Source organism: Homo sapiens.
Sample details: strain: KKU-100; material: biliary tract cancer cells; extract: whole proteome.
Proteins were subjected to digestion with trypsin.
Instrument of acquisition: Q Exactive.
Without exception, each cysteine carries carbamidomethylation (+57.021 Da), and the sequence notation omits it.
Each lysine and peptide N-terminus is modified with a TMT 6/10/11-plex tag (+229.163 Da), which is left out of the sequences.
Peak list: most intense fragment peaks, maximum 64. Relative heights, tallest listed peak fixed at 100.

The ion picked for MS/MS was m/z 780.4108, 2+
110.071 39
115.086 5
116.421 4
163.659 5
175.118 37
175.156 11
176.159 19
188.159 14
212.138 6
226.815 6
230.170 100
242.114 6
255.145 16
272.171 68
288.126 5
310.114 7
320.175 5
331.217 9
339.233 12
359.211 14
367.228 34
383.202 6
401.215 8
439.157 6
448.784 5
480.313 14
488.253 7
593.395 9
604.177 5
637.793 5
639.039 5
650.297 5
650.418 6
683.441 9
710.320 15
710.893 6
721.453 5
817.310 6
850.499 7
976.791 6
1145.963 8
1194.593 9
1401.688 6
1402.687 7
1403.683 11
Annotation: y1 = 175.118 | y2 = 272.171 | y3 = 401.215 | y6 = 710.320 | b1 = 367.228 | b2 = 480.313 | b3 = 593.395 | b4 = 650.418 | b5 = 721.453 | b6 = 850.499 | y2-NH3 = 255.145 | y3-H2O = 383.202 | a1 = 339.233 | internal HGD = 310.114 | internal EHGD = 439.157 | immonium H = 110.071 | whole tag = 230.170
Top candidate: HLLGAEHGDEPR - very high
Mods: only the fixed ones
Molecular formula: C64[13C]4H107N20[15N]O21
Calculated monoisotopic mass: 1558.8055 Da
Mass error: +1.0 ppm
Explained intensity: 65%
Cleavages seen: 9 of 11
Protein: WD repeat-containing protein 18 (WDR18, Q9BV38)
Organism: Homo sapiens
Observed mass: 1558.807 Da
Stretches of unproven order: H7-D9